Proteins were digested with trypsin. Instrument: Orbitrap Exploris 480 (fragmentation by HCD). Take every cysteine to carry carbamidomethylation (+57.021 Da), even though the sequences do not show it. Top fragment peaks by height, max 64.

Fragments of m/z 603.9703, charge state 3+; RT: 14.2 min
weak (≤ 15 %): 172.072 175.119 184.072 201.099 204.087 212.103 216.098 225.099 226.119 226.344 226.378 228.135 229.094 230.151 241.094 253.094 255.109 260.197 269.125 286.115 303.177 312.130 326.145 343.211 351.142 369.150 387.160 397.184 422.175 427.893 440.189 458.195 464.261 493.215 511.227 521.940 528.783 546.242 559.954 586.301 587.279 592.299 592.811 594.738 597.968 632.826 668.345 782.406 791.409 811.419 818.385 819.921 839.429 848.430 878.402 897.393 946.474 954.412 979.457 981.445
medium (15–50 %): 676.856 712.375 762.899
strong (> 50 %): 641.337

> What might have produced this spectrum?
GGGGGTAAPQELNNSRPAR
ID confidence: high

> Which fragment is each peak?
175.119: y_1+, 343.211: y_3+, 464.261: y_8++, 528.783: y_9++, 592.811: y_10++, 641.337: y_11++, 676.856: y_12++, 712.375: y_13++, 762.899: y_14++, 791.409: y_15++, 819.921: y_16++, 848.430: y_17++, 172.072: b_3+, 229.094: b_4+, 286.115: b_5+, 387.160: b_6+, 458.195: b_7+, 632.826: y_11-NH3++, 668.345: y_12-NH3++, 782.406: y_15-H2O++, 839.429: y_17-H2O++, 369.150: b_6-H2O+, 440.189: b_7-H2O+, 511.227: b_8-H2O+, 979.457: b_12-NH3+, 201.099: a_4+, 597.968: parent-H2O+++, 216.098: int(GGT), 226.119: int(PQ), 228.135: int(LN)